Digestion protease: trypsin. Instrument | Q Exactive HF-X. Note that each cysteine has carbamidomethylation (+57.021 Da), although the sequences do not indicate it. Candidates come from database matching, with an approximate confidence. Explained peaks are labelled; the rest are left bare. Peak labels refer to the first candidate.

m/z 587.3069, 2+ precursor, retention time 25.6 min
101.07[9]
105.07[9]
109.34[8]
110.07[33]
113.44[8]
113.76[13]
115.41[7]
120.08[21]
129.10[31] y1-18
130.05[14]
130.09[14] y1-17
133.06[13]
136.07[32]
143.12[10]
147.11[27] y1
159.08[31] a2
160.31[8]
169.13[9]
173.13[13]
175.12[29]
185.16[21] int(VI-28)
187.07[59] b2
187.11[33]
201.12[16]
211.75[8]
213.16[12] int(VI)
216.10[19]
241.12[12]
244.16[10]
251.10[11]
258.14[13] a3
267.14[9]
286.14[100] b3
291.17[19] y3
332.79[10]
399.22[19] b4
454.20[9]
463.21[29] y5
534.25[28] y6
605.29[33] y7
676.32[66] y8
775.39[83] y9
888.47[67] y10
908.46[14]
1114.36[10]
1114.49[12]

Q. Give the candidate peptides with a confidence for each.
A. DAVIVAAAGDGSK, 99%

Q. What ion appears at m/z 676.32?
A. m/z 676.32 is assigned as y8, that is, the last 8 residues (AAAGDGSK), charge 1+.